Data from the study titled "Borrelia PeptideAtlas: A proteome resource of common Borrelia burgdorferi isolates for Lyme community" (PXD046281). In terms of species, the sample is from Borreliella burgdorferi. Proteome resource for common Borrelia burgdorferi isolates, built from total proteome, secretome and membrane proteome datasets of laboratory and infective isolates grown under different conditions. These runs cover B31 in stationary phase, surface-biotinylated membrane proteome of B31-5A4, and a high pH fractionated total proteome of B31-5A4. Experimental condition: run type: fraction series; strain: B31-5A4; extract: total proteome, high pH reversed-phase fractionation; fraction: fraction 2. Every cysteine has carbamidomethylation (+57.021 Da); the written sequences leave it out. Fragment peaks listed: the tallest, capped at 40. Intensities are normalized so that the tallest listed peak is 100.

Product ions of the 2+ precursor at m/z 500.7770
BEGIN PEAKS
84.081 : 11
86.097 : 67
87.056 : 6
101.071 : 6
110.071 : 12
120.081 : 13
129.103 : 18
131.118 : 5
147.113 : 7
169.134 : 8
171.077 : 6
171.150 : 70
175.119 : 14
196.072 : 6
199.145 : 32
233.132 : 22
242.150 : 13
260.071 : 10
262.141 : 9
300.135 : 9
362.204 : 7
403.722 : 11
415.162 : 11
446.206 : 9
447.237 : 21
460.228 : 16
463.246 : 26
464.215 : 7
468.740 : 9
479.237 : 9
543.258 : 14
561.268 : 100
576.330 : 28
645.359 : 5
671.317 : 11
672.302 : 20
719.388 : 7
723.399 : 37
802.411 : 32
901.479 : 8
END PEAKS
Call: VVIQPW(ox)DK (near certain, 99%)
Formula: C47H73N11O13; Monoisotopic mass: 999.5389 Da; Error: +0.5 ppm; Intensity explained: 62%; Observed mass: 999.539 Da; Residues whose order the peaks leave open: I3-Q4
Interpreted peaks:
BEGIN PEAKS
84.081 : 11 <Imm-K-NH3>
86.097 : 67 <Imm-L/I>
87.056 : 6 <?>
101.071 : 6 <Imm-Q>
110.071 : 12 <?>
120.081 : 13 <?>
129.103 : 18 <y1-H2O>
131.118 : 5 <?>
147.113 : 7 <y1>
169.134 : 8 <?>
171.077 : 6 <?>
171.150 : 70 <a2>
175.119 : 14 <?>
196.072 : 6 <?>
199.145 : 32 <b2>
233.132 : 22 <?>
242.150 : 13 <internal IQ>
260.071 : 10 <?>
262.141 : 9 <y2>
300.135 : 9 <internal PW(ox)>
362.204 : 7 <?>
403.722 : 11 <?>
415.162 : 11 <internal PW(ox)D>
446.206 : 9 <y3-H2O>
447.237 : 21 <?>
460.228 : 16 <?>
463.246 : 26 <?>
464.215 : 7 <y3>
468.740 : 9 <?>
479.237 : 9 <?>
543.258 : 14 <y4-H2O>
561.268 : 100 <y4>
576.330 : 28 <?>
645.359 : 5 <?>
671.317 : 11 <y5-H2O>
672.302 : 20 <y5-NH3>
719.388 : 7 <?>
723.399 : 37 <?>
802.411 : 32 <y6>
901.479 : 8 <y7>
END PEAKS